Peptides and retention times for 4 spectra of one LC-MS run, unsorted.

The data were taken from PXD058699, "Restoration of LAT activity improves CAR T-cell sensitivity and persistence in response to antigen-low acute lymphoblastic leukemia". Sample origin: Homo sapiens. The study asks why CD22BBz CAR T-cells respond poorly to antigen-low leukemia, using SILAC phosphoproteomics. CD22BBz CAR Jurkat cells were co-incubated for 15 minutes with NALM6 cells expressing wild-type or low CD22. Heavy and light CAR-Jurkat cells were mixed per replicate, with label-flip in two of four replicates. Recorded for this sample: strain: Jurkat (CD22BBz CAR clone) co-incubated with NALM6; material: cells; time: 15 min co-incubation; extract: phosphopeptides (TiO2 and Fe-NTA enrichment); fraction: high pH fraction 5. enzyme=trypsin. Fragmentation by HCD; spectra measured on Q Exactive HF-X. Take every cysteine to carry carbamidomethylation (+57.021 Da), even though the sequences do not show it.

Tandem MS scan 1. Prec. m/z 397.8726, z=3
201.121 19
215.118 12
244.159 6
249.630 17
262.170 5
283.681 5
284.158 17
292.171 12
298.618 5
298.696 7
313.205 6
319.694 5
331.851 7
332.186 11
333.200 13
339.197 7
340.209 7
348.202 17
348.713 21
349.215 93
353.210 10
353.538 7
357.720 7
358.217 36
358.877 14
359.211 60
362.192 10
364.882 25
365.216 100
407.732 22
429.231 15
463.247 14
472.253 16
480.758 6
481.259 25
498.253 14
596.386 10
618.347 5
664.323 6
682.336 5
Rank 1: R[Label:13C(6)]EHS[Phospho]PSK[Label:2H(4)]EK[Label:2H(4)] [0.99]
Peak labels:
365.216: prec-H3PO4+++
407.732: b7-H3PO4++
249.630: b4-H3PO4++
472.253: b8-H3PO4++
429.231: b3
498.253: b4-H3PO4
215.118: b3++
292.171: b2
596.386: y5
298.696: y5++
682.336: b6-H3PO4
298.618: b4++
262.170: y2-H2O
Recorded at 0.2 min

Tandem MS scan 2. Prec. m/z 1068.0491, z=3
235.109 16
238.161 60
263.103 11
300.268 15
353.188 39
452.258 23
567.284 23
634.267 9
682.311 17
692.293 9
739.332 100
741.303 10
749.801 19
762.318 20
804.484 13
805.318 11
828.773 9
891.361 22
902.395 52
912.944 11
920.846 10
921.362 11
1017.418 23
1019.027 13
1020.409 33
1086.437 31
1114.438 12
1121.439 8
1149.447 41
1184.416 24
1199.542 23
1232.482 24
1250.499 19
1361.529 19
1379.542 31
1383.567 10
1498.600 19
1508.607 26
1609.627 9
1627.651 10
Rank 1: DFFSHQEEETEEDS[Phospho]DLS[Phospho]DYGDDVDGR[Label:13C(6)] [0.99]
Peak labels:
739.332: y7
238.161: y2
902.395: y8
1149.447: b9
353.188: y3
1020.409: b8
1379.542: b11
1086.437: y10-H3PO4
1184.416: y10
1232.482: b10-H2O
1017.418: y9
567.284: y5
452.258: y4
1199.542: y11-H3PO4
891.361: b7
762.318: b6
1361.529: b11-H2O
1250.499: b10
682.311: y6
235.109: a2
263.103: b2
634.267: b5
Recorded at 97.0 min

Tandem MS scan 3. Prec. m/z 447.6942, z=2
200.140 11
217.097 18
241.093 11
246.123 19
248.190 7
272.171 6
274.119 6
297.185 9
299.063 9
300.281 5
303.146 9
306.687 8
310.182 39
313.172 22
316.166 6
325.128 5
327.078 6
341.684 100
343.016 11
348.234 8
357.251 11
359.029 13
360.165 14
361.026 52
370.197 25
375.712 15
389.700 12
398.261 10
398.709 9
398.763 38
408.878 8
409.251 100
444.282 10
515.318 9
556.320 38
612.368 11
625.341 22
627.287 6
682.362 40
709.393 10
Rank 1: GGGS[Phospho]FVER[Label:13C(6)] [0.99]
Peak labels:
341.684: y6-H3PO4++
409.251: y3
682.362: y6-H3PO4
310.182: y2
556.320: y4
370.197: y7-H3PO4++
625.341: y5-H3PO4
313.172: y5-H3PO4++
241.093: b4-H3PO4
398.709: prec-H3PO4++
Recorded at 22.2 min

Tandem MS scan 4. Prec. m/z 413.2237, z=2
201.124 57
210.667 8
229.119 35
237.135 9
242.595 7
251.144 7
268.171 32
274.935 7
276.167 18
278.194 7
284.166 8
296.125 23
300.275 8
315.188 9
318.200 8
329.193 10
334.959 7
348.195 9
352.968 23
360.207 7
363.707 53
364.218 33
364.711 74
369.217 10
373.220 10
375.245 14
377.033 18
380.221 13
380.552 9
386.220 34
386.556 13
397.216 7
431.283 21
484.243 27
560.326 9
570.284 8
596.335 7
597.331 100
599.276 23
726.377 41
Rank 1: VELSESR[Label:13C(6)] [0.99]
Peak labels:
597.331: y5
201.124: a2
726.377: y6
229.119: b2
268.171: y2
484.243: y4
397.216: y3
251.144: y2-NH3
Recorded at 3.5 min